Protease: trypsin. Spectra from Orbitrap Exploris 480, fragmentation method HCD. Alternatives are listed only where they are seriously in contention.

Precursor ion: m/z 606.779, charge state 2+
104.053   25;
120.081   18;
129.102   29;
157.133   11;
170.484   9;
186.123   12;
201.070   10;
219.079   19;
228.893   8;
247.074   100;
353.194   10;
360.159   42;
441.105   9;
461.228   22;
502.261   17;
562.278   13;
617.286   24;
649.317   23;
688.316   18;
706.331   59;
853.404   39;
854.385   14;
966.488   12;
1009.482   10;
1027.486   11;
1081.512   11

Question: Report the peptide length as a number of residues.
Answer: Residues: 12.

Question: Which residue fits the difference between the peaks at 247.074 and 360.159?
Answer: A residue mass of 113.084, that of leucine or isoleucine (L/I), matches the observed gap of 113.085.

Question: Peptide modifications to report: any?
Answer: None to report.

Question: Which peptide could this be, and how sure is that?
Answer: MDLFGSTGKADA - very high, 99%

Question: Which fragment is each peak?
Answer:
| m/z | ion |
|---|---|
| 247.07 | b2 |
| 706.33 | y8 |
| 360.16 | b3 |
| 853.40 | y9 |
| 104.05 | imm M |
| 649.32 | y7 |
| 461.23 | y5 |
| 219.08 | a2 |
| 688.32 | y8-H2O |
| 120.08 | imm F |
| 562.28 | y6 |
| 966.49 | y10 |
| 186.12 | int(GK) |
| 1081.51 | y11 |

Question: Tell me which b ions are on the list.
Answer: b2 and b3.

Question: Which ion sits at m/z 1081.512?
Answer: m/z 1081.512 is identified as y11, representing the last 11 residues (DLFGSTGKADA), charge 1+.

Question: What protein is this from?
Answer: Fructose-1,6-bisphosphate aldolase, class II (fba, A0A4P9CD99), residues 278 to 289.